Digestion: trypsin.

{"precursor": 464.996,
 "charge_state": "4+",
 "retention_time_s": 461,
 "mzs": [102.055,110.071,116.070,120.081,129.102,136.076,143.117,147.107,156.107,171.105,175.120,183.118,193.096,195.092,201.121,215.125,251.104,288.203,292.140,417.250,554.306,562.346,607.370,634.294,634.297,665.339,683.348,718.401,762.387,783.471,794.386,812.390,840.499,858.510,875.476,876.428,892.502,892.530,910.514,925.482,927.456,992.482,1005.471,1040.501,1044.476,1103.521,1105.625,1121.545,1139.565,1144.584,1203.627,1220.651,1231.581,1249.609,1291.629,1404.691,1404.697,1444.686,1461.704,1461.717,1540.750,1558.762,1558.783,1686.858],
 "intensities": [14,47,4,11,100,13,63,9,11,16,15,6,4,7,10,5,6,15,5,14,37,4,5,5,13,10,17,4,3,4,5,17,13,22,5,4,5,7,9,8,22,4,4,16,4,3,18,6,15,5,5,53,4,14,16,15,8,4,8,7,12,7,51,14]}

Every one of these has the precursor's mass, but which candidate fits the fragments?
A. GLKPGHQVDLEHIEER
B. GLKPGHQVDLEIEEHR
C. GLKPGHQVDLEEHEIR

Best fit: C
Matches among the b and y ions: 11 for A, 11 for B and 14 for C.

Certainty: 99%
Peaks accounted for: 175.120 (y1+) | 288.203 (y2+) | 417.250 (y3+) | 554.306 (y4+) | 683.348 (y5+) | 812.390 (y6+) | 925.482 (y7+) | 1040.501 (y8+) | 1139.565 (y9+) | 1404.691 (y11+) | 1461.704 (y12+) | 1558.762 (y13+) | 1686.858 (y14+) | 718.401 (b7+) | 665.339 (y5-H2O+) | 794.386 (y6-H2O+) | 1249.609 (y10-H2O+) | 1444.686 (y12-NH3+) | 1540.750 (y13-H2O+) | 143.117 (a2+) | 292.140 (internal PGH) | 634.294 (internal PGHQVD) | 102.055 (imm E) | 110.071 (imm H)